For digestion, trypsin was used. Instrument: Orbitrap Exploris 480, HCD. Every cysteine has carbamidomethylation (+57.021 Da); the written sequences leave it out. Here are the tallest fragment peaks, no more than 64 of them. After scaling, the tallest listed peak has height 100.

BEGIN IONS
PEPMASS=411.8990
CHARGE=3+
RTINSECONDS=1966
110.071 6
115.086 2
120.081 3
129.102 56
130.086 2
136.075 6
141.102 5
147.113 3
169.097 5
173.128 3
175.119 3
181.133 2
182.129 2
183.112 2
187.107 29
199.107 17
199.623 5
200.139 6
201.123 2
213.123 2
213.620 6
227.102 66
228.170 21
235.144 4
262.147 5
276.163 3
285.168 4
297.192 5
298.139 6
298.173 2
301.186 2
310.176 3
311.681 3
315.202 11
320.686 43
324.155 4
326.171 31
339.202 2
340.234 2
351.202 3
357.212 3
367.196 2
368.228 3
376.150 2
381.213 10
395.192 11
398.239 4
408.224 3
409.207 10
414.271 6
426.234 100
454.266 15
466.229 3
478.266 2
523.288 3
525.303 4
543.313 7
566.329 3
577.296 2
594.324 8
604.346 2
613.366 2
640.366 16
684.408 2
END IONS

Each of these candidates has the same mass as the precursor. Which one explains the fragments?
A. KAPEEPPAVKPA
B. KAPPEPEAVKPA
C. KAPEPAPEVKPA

Chosen: C (KAPEPAPEVKPA). For the b and y ions, the match counts are 7 for A, 7 for B and 13 for C.

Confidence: 0.99
Fragment matches: 187.107 = y2; 315.202 = y3; 414.271 = y4; 543.313 = y5; 640.366 = y6; 320.686 = y6(2+); 200.139 = b2; 297.192 = b3; 426.234 = b4; 213.620 = b4(2+); 523.288 = b5; 262.147 = b5(2+); 594.324 = b6; 169.097 = y2-18; 298.173 = y3-17; 525.303 = y5-18; 311.681 = y6-18(2+); 182.129 = b2-18; 183.112 = b2-17; 408.224 = b4-18; 409.207 = b4-17; 577.296 = b6-17; 398.239 = a4; 566.329 = a6; 199.107 = int PE-28; 227.102 = int PE; 228.170 = int VK; 298.139 = int APE; 324.155 = int PEP; 326.171 = int PEV; 339.202 = int EVK-18; 357.212 = int EVK; 395.192 = int APEP; 454.266 = int PEVK